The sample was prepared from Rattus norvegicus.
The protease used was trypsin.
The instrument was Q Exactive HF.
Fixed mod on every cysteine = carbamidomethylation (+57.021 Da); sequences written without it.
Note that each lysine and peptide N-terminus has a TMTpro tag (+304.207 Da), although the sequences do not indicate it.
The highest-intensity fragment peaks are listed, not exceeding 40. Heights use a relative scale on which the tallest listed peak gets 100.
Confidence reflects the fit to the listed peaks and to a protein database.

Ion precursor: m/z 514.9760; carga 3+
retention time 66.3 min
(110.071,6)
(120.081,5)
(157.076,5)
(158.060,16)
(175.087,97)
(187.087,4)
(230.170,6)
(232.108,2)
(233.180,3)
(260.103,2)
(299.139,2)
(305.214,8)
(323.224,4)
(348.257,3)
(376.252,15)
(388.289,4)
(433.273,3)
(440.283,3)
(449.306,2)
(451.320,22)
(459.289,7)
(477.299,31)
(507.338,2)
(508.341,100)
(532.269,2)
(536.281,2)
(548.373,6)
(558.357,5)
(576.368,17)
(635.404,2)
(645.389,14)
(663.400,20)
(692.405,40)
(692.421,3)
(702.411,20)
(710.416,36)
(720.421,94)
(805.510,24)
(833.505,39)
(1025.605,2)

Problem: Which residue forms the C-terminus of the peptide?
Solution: Lysine (K).

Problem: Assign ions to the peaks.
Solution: 451.320 y1 +K; 508.341 y2 +G; 710.416 y3 +W[+15.9949]; 376.252 b1 +A; 477.299 b2 +T; 576.368 b3 +V; 663.400 b4 +S; 720.421 b5 +G; 833.505 b6 +L; 692.405 y3-18; 459.289 b2-18; 558.357 b3-18; 645.389 b4-18; 702.411 b5-18; 348.257 a1; 449.306 a2; 548.373 a3; 635.404 a4; 805.510 a6; 232.108 int. W[+15.9949]G-28; 260.103 int. W[+15.9949]G; 305.214 intact tag

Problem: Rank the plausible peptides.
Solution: ATVSGLW[+15.9949]GK, fairly high, 90%

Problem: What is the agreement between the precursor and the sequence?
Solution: The theoretical value, m/z 514.9760, yields a relative error of -0.1 ppm.

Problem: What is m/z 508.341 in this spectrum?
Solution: m/z 508.341 is labelled y2, which refers to the last 2 residues (GK), charge 1+.

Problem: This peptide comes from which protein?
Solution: Hemoglobin subunit beta-2 (P11517), residues 10 to 18.